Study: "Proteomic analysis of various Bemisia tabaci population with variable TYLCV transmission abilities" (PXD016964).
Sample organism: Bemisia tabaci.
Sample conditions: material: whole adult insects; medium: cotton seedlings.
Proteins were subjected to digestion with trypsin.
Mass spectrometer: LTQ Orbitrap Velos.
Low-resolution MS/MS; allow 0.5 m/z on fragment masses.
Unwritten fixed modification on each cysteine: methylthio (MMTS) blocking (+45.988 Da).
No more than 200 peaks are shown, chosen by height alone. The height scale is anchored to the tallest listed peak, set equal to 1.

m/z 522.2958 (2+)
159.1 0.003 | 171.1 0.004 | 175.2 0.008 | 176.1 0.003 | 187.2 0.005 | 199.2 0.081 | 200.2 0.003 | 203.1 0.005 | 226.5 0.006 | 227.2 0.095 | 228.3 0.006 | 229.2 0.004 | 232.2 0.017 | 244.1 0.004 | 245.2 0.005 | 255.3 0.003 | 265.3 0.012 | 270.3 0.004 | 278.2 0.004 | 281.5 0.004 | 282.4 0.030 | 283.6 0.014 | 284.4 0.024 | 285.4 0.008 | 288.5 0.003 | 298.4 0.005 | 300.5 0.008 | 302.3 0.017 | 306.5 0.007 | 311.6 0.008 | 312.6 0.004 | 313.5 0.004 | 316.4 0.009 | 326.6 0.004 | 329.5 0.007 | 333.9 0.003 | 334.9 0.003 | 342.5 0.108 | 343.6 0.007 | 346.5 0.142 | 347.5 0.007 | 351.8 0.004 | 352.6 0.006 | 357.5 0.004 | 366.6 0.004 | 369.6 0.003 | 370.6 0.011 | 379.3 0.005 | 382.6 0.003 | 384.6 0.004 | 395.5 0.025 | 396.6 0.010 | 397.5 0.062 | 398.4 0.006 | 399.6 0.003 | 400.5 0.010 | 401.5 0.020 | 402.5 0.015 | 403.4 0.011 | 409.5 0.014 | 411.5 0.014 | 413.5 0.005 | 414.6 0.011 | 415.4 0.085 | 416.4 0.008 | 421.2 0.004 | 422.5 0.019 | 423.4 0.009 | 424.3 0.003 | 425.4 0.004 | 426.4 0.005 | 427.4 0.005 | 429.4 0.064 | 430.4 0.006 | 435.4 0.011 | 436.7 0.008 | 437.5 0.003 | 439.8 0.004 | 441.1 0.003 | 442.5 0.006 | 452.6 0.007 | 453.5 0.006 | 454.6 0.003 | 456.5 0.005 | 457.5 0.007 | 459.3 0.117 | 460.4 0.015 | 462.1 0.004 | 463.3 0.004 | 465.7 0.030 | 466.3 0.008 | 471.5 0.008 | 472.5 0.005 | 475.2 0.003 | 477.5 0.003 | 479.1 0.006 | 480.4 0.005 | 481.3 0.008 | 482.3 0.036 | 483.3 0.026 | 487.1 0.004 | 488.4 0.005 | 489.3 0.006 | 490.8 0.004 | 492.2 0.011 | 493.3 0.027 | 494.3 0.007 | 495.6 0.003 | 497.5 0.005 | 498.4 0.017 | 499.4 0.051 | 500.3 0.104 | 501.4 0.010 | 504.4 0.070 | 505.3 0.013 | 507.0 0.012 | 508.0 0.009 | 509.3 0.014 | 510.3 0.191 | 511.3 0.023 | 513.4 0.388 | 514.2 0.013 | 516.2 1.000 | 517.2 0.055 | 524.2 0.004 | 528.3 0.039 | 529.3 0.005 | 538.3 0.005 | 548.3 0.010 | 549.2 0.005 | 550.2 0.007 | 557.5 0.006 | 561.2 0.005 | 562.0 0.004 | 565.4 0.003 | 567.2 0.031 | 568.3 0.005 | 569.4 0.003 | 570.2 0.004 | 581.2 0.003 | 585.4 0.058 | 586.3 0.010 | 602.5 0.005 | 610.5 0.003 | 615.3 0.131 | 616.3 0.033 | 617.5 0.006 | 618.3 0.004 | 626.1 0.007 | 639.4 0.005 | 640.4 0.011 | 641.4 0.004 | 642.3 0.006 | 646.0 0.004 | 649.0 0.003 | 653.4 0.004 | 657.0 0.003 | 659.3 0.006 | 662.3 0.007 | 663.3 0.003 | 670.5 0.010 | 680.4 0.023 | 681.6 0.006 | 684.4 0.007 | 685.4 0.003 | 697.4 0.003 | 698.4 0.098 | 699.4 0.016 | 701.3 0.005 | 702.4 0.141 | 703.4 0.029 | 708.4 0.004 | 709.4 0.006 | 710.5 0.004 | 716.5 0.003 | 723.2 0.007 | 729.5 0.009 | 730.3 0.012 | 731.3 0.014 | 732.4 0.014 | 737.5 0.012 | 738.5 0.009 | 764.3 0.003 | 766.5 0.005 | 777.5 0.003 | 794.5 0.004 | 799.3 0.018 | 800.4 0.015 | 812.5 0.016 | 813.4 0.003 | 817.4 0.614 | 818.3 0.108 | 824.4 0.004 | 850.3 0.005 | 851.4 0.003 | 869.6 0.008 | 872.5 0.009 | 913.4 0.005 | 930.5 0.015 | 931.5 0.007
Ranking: {"LLDSVGINGR": "firm, 99%"}
Mods: none | Chemical formula: C44H78N14O15 | Monoisotopic mass: 1042.5771 Da | From protein: Uncharacterized protein (BEMITA_LOCUS2894, A0A9P0A067) | Organism: Bemisia tabaci | Measured neutral mass: 1042.577 Da | Stretches of unproven order: N8-R10
Fragment matches: 459.3 is y4, 516.2 is y5, 615.3 is y6, 702.4 is y7, 817.4 is y8, 465.7 is y9++, 227.2 is b2, 429.4 is b4, 528.3 is b5, 585.4 is b6, 698.4 is b7, 510.3 is b5-H2O, 567.2 is b6-H2O, 680.4 is b7-H2O, 199.2 is a2, 500.3 is a5, 513.4 is precursor-H2O++, 430.4 is b4 isotope, 460.4 is y4 isotope, 511.3 is b5-H2O isotope, 517.2 is y5 isotope, 529.3 is b5 isotope, 568.3 is b6-H2O isotope, 586.3 is b6 isotope, 616.3 is y6 isotope, 681.6 is b7-H2O isotope, 699.4 is b7 isotope, 703.4 is y7 isotope, 818.3 is y8 isotope